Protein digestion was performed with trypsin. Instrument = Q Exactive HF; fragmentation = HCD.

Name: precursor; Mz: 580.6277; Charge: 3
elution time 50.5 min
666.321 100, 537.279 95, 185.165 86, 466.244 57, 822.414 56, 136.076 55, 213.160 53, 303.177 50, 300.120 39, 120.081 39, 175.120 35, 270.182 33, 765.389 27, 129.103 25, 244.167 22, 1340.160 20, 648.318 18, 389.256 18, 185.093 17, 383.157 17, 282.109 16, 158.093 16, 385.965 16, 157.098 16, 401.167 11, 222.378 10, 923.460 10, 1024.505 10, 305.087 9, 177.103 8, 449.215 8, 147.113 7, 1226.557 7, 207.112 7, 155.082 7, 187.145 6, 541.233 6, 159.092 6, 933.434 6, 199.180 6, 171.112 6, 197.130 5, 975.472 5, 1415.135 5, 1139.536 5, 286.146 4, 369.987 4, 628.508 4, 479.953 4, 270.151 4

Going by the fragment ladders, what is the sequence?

The neutral mass is 1738.861 Da for the 3+ precursor at m/z 580.6277.

We read the y series from the C-terminus, starting from water plus a proton (19.018):
y1 175.120: +156.102 = R
y? 303.177: +128.057 = a gap, perhaps Q, or A + G
y? 466.244: +163.067 = Y
y? 537.279: +71.035 = A
y? 666.321: +129.042 = E
y? 765.389: +99.068 = V
y? 822.414: +57.025 = G
y? 923.460: +101.046 = T
y? 1024.505: +101.045 = T
y? 1139.536: +115.031 = D
y? 1226.557: +87.021 = S
Difference between MH+ and the last y ion: 513.31 = a gap, left open

b fragments, read from the N-terminus, starting with one proton (1.007):
b2 213.160: +212.153 = a gap, perhaps L/I + V
b3 270.182: +57.022 = G
b? 975.472: +705.290 = a gap, left open

Given the precursor mass, the b ion at 270.182 and the y ion at 1226.557 break bonds that are 244.14 apart: a gap, perhaps F + P, or L/I + M

So far the sequence reads (212.153 Da)G(244.14 Da)SDTTGVEAY(128.057 Da)R, with masses in place of the unread parts.

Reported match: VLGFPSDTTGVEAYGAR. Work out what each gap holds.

The gap of 212.153 is VL, calculated 212.152.
The gap of 244.14 is FP, calculated 244.121.
The gap of 128.057 is GA, calculated 128.059.
Peptide mass: 1738.853 Da (calculated).

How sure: 99%
Ions assigned: y6 666.321, y5 537.279, a2 185.165, y4 466.244, y8 822.414, imm(Y) 136.076, b2 213.160, y3 303.177, int(PSD) 300.120, imm(F) 120.081, y1 175.120, b3 270.182, y7 765.389, int(GV-28) 129.103, y6-18 648.318, int(PS) 185.093, int(PSD-18) 282.109, y1-17 158.093, int(GV) 157.098, int(PSDT) 401.167, y9 923.460, y10 1024.505, y4-17 449.215, y12 1226.557, int(LG) 171.112, b10 975.472, y11 1139.536